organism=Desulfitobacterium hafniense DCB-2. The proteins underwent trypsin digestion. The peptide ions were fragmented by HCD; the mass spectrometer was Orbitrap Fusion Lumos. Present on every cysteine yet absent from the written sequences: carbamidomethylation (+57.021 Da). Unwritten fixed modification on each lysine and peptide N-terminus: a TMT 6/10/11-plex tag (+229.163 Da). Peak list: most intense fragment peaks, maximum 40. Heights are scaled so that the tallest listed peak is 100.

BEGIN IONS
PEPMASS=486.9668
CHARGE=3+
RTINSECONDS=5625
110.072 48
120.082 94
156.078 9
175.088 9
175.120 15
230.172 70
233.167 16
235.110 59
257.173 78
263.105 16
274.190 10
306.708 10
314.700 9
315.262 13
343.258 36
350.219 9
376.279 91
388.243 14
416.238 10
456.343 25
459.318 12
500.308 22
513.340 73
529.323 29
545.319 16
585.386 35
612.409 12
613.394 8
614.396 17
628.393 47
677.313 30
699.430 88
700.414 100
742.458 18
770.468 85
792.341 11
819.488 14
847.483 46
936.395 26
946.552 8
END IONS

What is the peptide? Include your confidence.
ILEDFVHK (almost certain, 99%)

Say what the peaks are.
{"imm(H)": 110.072, "imm(F)": 120.082, "tag ion": 230.172, "internal DF-28": 235.110, "y2(2+)": 257.173, "internal DF": 263.105, "y3(2+)": 306.708, "a1": 315.262, "b1": 343.258, "y1": 376.279, "b2": 456.343, "y2": 513.340, "b3": 585.386, "y3": 612.409, "b4": 700.414, "y4-17": 742.458, "a5": 819.488, "b5": 847.483, "b6": 946.552}